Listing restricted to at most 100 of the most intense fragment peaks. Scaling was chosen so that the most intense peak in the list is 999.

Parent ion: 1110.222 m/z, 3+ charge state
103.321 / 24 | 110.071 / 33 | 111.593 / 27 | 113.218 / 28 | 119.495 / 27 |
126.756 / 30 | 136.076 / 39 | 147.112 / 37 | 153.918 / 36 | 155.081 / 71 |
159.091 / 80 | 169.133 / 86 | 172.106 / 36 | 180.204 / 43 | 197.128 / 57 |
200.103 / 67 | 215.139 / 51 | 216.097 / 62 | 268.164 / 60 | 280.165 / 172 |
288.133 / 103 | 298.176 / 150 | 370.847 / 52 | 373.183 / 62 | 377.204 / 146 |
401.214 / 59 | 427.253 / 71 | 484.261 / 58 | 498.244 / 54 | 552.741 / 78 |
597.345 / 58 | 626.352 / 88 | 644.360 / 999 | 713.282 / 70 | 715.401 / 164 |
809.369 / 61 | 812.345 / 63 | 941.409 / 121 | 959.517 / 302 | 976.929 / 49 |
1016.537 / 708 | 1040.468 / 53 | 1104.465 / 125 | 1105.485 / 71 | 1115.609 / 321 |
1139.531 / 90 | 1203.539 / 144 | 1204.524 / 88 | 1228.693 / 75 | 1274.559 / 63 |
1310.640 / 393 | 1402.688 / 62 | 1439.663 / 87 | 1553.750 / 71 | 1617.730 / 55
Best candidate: EALDHM[+15.9949]VEYVAQNTPVTWLVGPFAPGITEK - 0.99
Modifications: oxidation on M6; Formula: C152H230N36O46S; Calculated mass: 3327.6486 Da; Explained intensity: 77%; Bonds covered: 15 of 29; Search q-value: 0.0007
Assignments:
110.071: imm H
136.076: imm Y
147.112: y(1)
155.081: int GP
159.091: imm W
169.133: int PV-CO
172.106: int AQ-CO
197.128: int PV
200.103: int AQ
215.139: int IT
216.097: int NT
268.164: int PGI
280.165: int TPV-H2O
288.133: int TW
298.176: int TPV
377.204: y(3)
552.741: b(9)(2+)
626.352: y(6)-H2O
644.360: y(6)
713.282: b(6)
715.401: y(7)
809.369: b(14)(2+)
812.345: b(7)
941.409: b(8)
959.517: y(9)
1016.537: y(10)
1040.468: b(9)-CH4SO
1104.465: b(9)
1115.609: y(11)
1139.531: b(10)-CH4SO
1203.539: b(10)
1228.693: y(12)
1274.559: b(11)
1617.730: b(14)

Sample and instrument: Sample conditions: material: cells. Cleavage enzyme: trypsin. The data come from Orbitrap Fusion Lumos.